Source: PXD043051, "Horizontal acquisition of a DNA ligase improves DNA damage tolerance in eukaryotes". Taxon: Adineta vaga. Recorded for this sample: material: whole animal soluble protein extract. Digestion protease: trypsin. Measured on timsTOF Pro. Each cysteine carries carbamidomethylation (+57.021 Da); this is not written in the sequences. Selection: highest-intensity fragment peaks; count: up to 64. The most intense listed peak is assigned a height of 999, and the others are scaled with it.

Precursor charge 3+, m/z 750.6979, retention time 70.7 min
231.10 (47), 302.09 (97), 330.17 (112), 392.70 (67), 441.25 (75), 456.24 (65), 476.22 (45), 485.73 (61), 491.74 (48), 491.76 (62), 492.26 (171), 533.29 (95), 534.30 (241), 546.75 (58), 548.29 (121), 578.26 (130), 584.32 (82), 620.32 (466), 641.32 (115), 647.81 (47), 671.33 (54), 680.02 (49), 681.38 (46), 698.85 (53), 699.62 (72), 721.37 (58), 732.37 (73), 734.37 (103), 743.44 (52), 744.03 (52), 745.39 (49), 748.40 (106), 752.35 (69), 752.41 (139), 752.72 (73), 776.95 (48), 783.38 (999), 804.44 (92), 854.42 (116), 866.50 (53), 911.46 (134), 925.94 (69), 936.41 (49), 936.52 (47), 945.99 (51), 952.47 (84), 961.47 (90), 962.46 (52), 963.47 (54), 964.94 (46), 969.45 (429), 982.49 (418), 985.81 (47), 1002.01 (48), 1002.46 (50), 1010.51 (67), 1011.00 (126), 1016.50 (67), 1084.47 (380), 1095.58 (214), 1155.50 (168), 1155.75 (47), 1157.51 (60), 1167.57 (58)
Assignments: y6 = 783.38; y5 = 620.32; y8 = 969.45; b9 = 982.49; y9 = 1084.47; b10 = 1095.58; y10 = 1155.50; b8 = 911.46; y10 2+ = 578.26; y18 2+ M+1 = 1011.00; b10 2+ = 548.29; y7 = 854.42; b12 2+ = 641.32; b3 = 330.17; b7 = 748.40; b14 2+ = 734.37; y4 = 533.29; y17-NH3 2+ = 952.47; y18 2+ = 1010.51; b8 2+ = 456.24; b9 2+ = 491.76; b13 2+ = 698.85; b2 = 231.10; y8-H2O 2+ = 476.22
Proposed peptide: TEVAPHLYAIADN(deam)AYSNMLR (99%)
Modified residues: deamidation on N13
Chemical formula: C99H152N26O32S
Precursor mass error: -3.0 ppm
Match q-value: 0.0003
Order not shown by the fragments: T1-E2, A4-L7, N17-R20